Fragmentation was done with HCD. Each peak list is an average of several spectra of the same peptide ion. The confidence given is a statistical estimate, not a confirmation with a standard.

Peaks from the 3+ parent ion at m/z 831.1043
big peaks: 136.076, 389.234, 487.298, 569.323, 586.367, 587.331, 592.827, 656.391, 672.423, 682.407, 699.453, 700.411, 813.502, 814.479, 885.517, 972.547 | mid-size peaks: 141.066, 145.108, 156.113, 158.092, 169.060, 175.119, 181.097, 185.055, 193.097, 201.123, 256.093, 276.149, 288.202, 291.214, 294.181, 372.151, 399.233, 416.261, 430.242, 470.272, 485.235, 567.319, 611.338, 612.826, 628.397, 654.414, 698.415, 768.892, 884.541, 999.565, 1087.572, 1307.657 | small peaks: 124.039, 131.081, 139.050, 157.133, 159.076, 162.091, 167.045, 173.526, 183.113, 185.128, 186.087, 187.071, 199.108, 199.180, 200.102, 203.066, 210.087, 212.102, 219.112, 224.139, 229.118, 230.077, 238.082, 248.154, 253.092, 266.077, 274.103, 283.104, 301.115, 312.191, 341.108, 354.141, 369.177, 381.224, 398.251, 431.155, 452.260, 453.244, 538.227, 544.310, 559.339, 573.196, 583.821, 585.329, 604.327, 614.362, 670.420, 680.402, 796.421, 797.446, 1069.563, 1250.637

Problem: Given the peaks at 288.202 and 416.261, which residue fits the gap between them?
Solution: Peak-to-peak difference 128.059; matches glutamine (Q), residue mass 128.059.

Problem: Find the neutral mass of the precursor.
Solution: 2490.291 Da, where the mass equals 3 times (m/z − 1.00728).

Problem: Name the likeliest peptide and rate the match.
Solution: [+144.1021]-MLPTIIADNAGYDSADLVAQLR (very high, 99%)

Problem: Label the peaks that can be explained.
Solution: 131.08 (int SA-CO) | 136.08 (Y immonium) | 141.07 (int SA-H2O) | 145.11 (tag ion) | 157.13 (int IA-CO) | 158.09 (y1-NH3+) | 159.08 (int SA) | 175.12 (y1+) | 181.10 (int PT-H2O) | 185.06 (int DS-H2O) | 185.13 (int IA) | 186.09 (int NA) | 187.07 (int AD) | 199.11 (int PT) | 200.10 (int AQ) | 201.12 (int DL-CO) | 203.07 (int DS) | 229.12 (int DL) | 230.08 (int DN) | 248.15 (a1+) | 256.09 (int DSA-H2O) | 274.10 (int DSA) | 276.15 (b1+) | 288.20 (y2+) | 294.18 (int LPT-H2O) | 301.12 (int ADN) | 312.19 (int LPT) | 372.15 (int ADNA) | 389.23 (b2+) | 398.25 (y3-H2O+) | 399.23 (y3-NH3+) | 416.26 (y3+) | 470.27 (y4-NH3+) | 487.30 (y4+) | 559.34 (a4+) | 569.32 (b4-H2O+) | 586.37 (y5+) | 587.33 (b4+) | 611.34 (int PTIIAD) | 682.41 (b5-H2O+) | 699.45 (y6+) | 797.45 (y7-NH3+) | 813.50 (b6+) | 814.48 (y7+) | 884.54 (b7+) | 885.52 (y8+) | 972.55 (y9+) | 999.57 (b8+) | 1069.56 (y10-H2O+) | 1087.57 (y10+) | 1250.64 (y11+) | 1307.66 (y12+)

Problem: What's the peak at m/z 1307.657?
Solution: The ion y12+ gives the peak at m/z 1307.657; it corresponds to the last 12 residues (GYDSADLVAQLR), charge 1+.